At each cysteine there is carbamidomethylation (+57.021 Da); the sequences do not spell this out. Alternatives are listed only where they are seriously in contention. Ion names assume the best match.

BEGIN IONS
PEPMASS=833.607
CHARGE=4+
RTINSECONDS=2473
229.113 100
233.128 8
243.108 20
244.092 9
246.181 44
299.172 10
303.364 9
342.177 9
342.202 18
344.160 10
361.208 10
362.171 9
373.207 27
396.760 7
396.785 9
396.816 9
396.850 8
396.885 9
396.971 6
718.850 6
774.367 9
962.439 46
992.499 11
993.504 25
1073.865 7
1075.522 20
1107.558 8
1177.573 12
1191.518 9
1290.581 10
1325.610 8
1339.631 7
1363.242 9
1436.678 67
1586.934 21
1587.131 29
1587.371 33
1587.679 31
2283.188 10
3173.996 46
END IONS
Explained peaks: y2 +VK at 246.181, y3 +D at 361.208, y8 at 962.439, y9 +I at 1075.522, y11 +YT at 1339.631, y12 +P at 1436.678, y12^2+ at 718.850, b3 +VEI at 342.202, y13-NH3^2+ at 774.367, internal-PYT-H2O at 344.160, internal-PYT at 362.171
Match: VEIMNEM[+15.9949]KSDDDNDDQPYTIKDENDDVK
Match probability: 0.65
Close rivals: VEIM[+15.9949]NEMKSDDDNDDQPYTIKDENDDVK (confidence 0.25)

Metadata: Taxon: Schistosoma mansoni. Proteins were digested with trypsin. Mass spectrometer: Q Exactive HF.